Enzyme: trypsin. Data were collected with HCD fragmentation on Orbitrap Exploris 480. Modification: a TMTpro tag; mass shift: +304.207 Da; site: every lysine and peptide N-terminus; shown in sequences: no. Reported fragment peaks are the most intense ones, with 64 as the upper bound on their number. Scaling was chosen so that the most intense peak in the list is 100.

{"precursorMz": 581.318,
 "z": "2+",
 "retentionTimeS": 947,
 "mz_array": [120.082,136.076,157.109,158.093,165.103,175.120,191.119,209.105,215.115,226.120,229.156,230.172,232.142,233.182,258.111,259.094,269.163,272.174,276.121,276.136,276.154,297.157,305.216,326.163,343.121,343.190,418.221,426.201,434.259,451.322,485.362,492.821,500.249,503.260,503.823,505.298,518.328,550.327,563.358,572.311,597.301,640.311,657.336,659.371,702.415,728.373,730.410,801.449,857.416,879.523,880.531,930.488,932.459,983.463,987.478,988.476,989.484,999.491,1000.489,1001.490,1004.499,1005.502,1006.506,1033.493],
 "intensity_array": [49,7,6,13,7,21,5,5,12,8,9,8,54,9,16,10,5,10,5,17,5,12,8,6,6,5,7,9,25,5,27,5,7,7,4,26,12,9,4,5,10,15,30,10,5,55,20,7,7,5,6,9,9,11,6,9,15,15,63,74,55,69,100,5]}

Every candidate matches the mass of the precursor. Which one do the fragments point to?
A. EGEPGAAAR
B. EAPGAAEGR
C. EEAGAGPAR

B - EAPGAAEGR. Matching the b and y ions to the spectrum gives 3 for A, 11 for B and 3 for C.

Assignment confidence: 99%
Interpreted peaks: 728.373 (y8), 232.142 (y2), 657.336 (y7), 505.298 (b2), 434.259 (b1), 175.120 (y1), 730.410 (b5), 258.111 (internal AEG), 640.311 (y7-NH3), 158.093 (y1-NH3), 297.157 (internal APGA), 215.115 (y2-NH3), 659.371 (b4), 930.488 (b7), 426.201 (internal PGAAE), 305.216 (cleaved tag), 226.120 (internal APG), 801.449 (b6), 503.260 (y5), 157.109 (y1-H2O), 702.415 (a5), 572.311 (parent-H2O++)